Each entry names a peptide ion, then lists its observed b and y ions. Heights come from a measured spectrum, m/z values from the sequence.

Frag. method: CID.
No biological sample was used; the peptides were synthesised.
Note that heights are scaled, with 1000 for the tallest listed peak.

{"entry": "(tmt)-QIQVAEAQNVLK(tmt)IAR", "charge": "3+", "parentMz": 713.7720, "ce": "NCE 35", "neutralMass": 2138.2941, "peaks": {"621.3982": [1000, "y9^2+"], "891.0379": [1000, "b12^2+"], "898.5195": [702, "b6"], "599.3714": [638, "b3"], "698.4398": [638, "b4"], "835.0015": [617, "y13^2+"], "983.0985": [596, "b14^2+"], "358.2288": [553, "b1"], "769.4769": [447, "b5"], "471.3128": [404, "b2"], "829.5821": [362, "y5"], "947.5800": [362, "b13^2+"], "770.9722": [340, "y12^2+"], "969.5566": [277, "b7"], "1042.6935": [213, "y7"], "585.8796": [170, "y8^2+"], "359.2401": [149, "y3"], "685.9195": [149, "y10^2+"], "1441.8688": [149, "y11"], "521.8503": [128, "y7^2+"], "928.6505": [128, "y6"], "1170.7520": [128, "y8"], "1241.7891": [128, "y9"], "464.8289": [106, "y6^2+"], "721.4380": [106, "y11^2+"], "716.4980": [85, "y4"], "1097.6152": [85, "b8"], "1370.8317": [85, "y10"], "1211.6582": [64, "b9"], "1310.7266": [64, "b10"], "1423.8107": [64, "b11"], "246.1561": [43, "y2"], "415.2947": [43, "y5^2+"], "1540.9373": [43, "y12"]}}

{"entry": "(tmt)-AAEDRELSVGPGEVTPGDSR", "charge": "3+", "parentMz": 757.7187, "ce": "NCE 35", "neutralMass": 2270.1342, "peaks": {"1005.5025": [1000, "b18^2+"], "262.1510": [150, "y2"], "770.8939": [80, "b13^2+"], "616.3140": [60, "b4"], "870.9519": [60, "b15^2+"], "820.4281": [40, "b14^2+"], "828.4210": [40, "y16^2+"], "501.2870": [30, "b3"], "629.3071": [30, "y13^2+"], "731.3682": [30, "y7"], "1014.5417": [30, "b7"], "1200.6422": [30, "b9"], "531.2521": [20, "y5"], "600.8247": [20, "b9^2+"], "632.2998": [20, "y6"], "885.9345": [20, "y17^2+"], "985.9743": [20, "y19^2+"], "1071.5065": [20, "y11"], "1257.6637": [20, "b10"], "551.2905": [10, "b8^2+"], "706.3726": [10, "b12^2+"], "1049.0186": [10, "b19^2+"]}}

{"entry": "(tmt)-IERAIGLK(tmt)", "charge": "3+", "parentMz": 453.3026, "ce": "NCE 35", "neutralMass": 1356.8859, "peaks": {"546.3813": [1000, "y3"], "376.2757": [699, "y1"], "314.7026": [589, "b3^2+"], "443.8054": [562, "y6^2+"], "489.3598": [343, "y2"], "435.2740": [247, "b6^2+"], "472.2969": [233, "b2"], "659.4653": [192, "y4"], "730.5024": [192, "y5"], "491.8160": [151, "b7^2+"], "343.2543": [137, "b1"], "350.2212": [123, "b4^2+"], "508.3267": [123, "y7^2+"], "406.7632": [68, "b5^2+"], "188.6415": [41, "y1^2+"], "628.3979": [41, "b3"], "245.1835": [27, "y2^2+"], "365.7549": [27, "y5^2+"], "869.5406": [27, "b6"], "812.5192": [14, "b5"]}}

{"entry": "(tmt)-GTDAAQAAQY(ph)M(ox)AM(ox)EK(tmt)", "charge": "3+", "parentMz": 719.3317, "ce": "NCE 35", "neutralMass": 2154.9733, "peaks": {"656.7794": [1000, "y8^2+"], "645.3405": [846, "b5"], "376.2757": [788, "y1"], "915.4733": [769, "b8"], "844.4362": [750, "b7"], "621.2609": [692, "y7^2+"], "505.3183": [635, "y2"], "652.3537": [635, "y3"], "692.2980": [558, "y9^2+"], "773.3991": [481, "b6"], "1043.5319": [462, "b9"], "870.4263": [442, "y5"], "574.3034": [346, "b4"], "557.2316": [327, "y6^2+"], "1113.4559": [308, "y6"], "435.7168": [192, "y5^2+"], "827.3644": [173, "y12^2+"], "1286.5615": [154, "b10"], "1241.5145": [115, "y7"], "503.2663": [96, "b3"], "326.6805": [77, "y3^2+"], "1433.5969": [77, "b11"], "756.3273": [58, "y10^2+"], "1504.6340": [58, "b12"], "362.1991": [38, "y4^2+"], "388.2393": [38, "b2"], "723.3909": [38, "y4"], "935.4017": [38, "y14^2+"], "1312.5516": [38, "y8"], "884.8779": [19, "y13^2+"]}}

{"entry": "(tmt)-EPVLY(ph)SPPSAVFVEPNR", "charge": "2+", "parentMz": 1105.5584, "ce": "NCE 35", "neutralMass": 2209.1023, "peaks": {"1212.6372": [1000, "y11"], "1851.9041": [710, "y16"], "1299.6692": [480, "y12"], "761.3940": [450, "y6"], "555.3340": [440, "b3"], "998.4797": [420, "b6"], "359.2128": [400, "b1"], "1655.7830": [350, "y14"], "911.4477": [280, "b5"], "1824.9022": [280, "b14"], "386.2146": [260, "y3"], "1449.7228": [250, "b11"], "668.4180": [230, "b4"], "860.4625": [210, "y7"], "1542.6989": [210, "y13"], "1695.8596": [200, "b13"], "515.2573": [160, "y4"], "926.4557": [130, "y16^2+"], "931.4996": [120, "y8"], "1115.5844": [120, "y10"], "456.2656": [90, "b2"], "614.3256": [90, "y5"], "1596.7913": [90, "b12"], "1754.8513": [80, "y15"], "1018.5316": [70, "y9"], "1350.6544": [40, "b10"], "828.3951": [30, "y14^2+"], "509.7694": [20, "y9^2+"], "606.8222": [20, "y11^2+"], "650.3383": [20, "y12^2+"], "771.8530": [20, "y13^2+"], "877.9293": [20, "y15^2+"], "1279.6173": [20, "b9"], "1095.5325": [10, "b7"]}}

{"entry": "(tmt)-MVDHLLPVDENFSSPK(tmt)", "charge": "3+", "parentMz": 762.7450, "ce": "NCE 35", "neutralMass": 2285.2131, "peaks": {"938.5331": [1000, "b6"], "674.8510": [970, "y10^2+"], "820.4212": [740, "b12^2+"], "473.3285": [690, "y2"], "647.3926": [670, "y4"], "746.8870": [400, "b11^2+"], "625.3442": [370, "b9^2+"], "907.4532": [320, "b14^2+"], "413.2281": [300, "b5^2+"], "560.3605": [280, "y3"], "863.9372": [270, "b13^2+"], "469.7702": [230, "b6^2+"], "356.6861": [200, "b4^2+"], "908.5039": [200, "y6"], "794.4610": [180, "y5"], "825.4490": [170, "b5"], "575.3060": [150, "b3"], "689.8655": [150, "b10^2+"], "1348.6946": [150, "y10"], "731.3930": [140, "y11^2+"], "712.3650": [130, "b4"], "1037.5465": [120, "y7"], "567.8307": [110, "b8^2+"], "376.2757": [100, "y1"], "1152.5735": [100, "y8"], "856.4645": [60, "y13^2+"], "576.7903": [50, "y8^2+"], "518.2966": [40, "b7^2+"], "626.3246": [40, "y9^2+"], "460.2791": [20, "b2"], "1134.6543": [20, "b8"], "1249.6812": [20, "b9"], "519.2769": [10, "y7^2+"], "955.9796": [10, "b15^2+"], "1251.6418": [10, "y9"]}}

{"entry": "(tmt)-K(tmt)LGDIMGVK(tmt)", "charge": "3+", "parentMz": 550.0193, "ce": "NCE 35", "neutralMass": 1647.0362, "peaks": {"436.7839": [1000, "b4^2+"], "776.4902": [210, "y5"], "532.3656": [140, "y3"], "493.3260": [100, "b5^2+"], "587.4281": [90, "b1"], "663.4061": [90, "y4"], "376.2757": [70, "y1"], "558.8462": [60, "b6^2+"], "531.3149": [50, "y8^2+"], "636.8911": [50, "b8^2+"], "475.3441": [30, "y2"], "294.2177": [20, "b1^2+"], "350.7597": [20, "b2^2+"], "379.2704": [20, "b3^2+"], "872.5605": [20, "b4"], "948.5386": [10, "y7"]}}

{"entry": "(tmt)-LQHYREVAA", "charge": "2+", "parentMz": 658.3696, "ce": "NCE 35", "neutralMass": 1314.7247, "peaks": {"613.8458": [1000, "b8^2+"], "578.3273": [959, "b7^2+"], "528.7930": [794, "b6^2+"], "973.4850": [575, "y8"], "464.2717": [479, "b5^2+"], "845.4265": [438, "y7"], "608.3718": [425, "b3"], "471.3128": [356, "b2"], "343.2543": [329, "b1"], "708.3675": [274, "y6"], "771.4351": [205, "b4"], "545.3042": [164, "y5"], "386.2212": [68, "b4^2+"], "487.2462": [27, "y8^2+"], "1155.6472": [27, "b7"], "927.5362": [14, "b5"], "1056.5787": [14, "b6"]}}